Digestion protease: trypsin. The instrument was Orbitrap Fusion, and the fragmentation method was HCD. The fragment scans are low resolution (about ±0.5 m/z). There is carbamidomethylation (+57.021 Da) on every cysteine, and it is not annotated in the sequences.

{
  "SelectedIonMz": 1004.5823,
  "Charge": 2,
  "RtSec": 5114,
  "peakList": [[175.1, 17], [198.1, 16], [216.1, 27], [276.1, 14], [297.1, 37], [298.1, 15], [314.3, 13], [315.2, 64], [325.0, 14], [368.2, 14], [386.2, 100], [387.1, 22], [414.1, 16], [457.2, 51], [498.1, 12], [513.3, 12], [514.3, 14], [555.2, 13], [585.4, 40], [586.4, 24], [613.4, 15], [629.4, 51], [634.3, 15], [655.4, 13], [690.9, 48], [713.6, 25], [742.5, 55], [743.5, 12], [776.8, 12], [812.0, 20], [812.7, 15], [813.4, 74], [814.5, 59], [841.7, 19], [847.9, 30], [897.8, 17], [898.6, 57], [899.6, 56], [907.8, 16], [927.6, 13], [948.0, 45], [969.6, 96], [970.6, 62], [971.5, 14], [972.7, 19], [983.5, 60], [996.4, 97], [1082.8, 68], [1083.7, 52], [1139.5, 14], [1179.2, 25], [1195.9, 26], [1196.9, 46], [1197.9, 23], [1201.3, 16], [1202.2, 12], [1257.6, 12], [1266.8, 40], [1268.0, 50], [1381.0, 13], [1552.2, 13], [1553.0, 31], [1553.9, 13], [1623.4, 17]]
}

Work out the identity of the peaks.
175.1 [y(1) +R] | 276.1 [y(2) +T] | 585.4 [y(5) +PVI] | 713.6 [y(6) +K] | 841.7 [y(7) +Q] | 898.6 [y(8) +G] | 969.6 [y(9) +A] | 1082.8 [y(10) +I] | 1195.9 [y(11) +L] | 1266.8 [y(12) +A] | 690.9 [y(13)++ +L] | 1552.2 [y(15) +GD] | 776.8 [y(15)++] | 812.0 [y(16)++ +A] | 847.9 [y(17)++ +A] | 948.0 [y(19)++ +TV] | 216.1 [b(2) +[Carbamyl]-AT] | 315.2 [b(3) +V] | 386.2 [b(4) +A] | 457.2 [b(5) +A] | 514.3 [b(6) +G] | 629.4 [b(7) +D] | 742.5 [b(8) +L] | 813.4 [b(9) +A] | 198.1 [b(2)-H2O] | 297.1 [b(3)-H2O] | 368.2 [b(4)-H2O] | 996.4 [p-NH3++] | 387.1 [b(4) 13C] | 743.5 [b(8) 13C] | 970.6 [y(9) 13C] | 1083.7 [y(10) 13C]

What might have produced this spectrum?
[Carbamyl]-ATVAAGDLALIAGQKPVITR 90%

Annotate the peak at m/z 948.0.
The peak at m/z 948.0 comes from y(19)++, that is, the last 19 residues (TVAAGDLALIAGQKPVITR), charge 2+.

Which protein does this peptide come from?
Large ribosomal subunit protein uL5 (rplE, A0A1S1P4W9), residues 59 to 78.

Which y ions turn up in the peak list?
y1, y2, y5, y6, y7, y8, y9, y10, y11, y12, y13, y15, y16, y17 and y19.

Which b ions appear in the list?
b2, b3, b4, b5, b6, b7, b8 and b9.